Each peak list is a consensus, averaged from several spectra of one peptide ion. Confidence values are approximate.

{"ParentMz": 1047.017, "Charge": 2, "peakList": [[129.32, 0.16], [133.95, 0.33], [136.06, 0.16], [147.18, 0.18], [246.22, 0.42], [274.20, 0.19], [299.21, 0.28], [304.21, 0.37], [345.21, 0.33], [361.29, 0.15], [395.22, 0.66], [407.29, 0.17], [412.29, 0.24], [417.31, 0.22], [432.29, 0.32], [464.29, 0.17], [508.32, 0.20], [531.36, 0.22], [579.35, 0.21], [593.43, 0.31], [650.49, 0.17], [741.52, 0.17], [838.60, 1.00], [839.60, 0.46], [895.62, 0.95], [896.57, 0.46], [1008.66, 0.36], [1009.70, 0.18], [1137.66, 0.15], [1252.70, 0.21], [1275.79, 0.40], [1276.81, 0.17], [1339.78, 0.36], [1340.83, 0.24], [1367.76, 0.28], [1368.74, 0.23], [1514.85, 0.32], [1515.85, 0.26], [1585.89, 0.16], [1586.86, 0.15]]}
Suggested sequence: AYC(cam)LAFDDELGPPLVADVK (prob. 99%)
Formula: C95H145N21O30S
Cleavages seen: 15 of 18
Stretches of unproven order: A1-C3, P13-L14
Fragment ions:
838.60: y8
895.62: y9
395.22: b3
839.60: y8 iso1
896.57: y9 iso1
246.22: y2
1008.66: y10
1514.85: y14
432.29: y4
1367.76: y13
1515.85: y14 iso1
1368.74: y13 iso1
531.36: y5
1252.70: y12
579.35: b5
508.32: b4
147.18: y1
1009.70: y10 iso1
741.52: y7
136.06: imm(Y)
1585.89: y15
361.29: y3
1137.66: y11
1586.86: y15 iso1

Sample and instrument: Sample origin: Zea mays. Ions fragmented via HCD. MS2 resolution: low (0.5 m/z tolerance).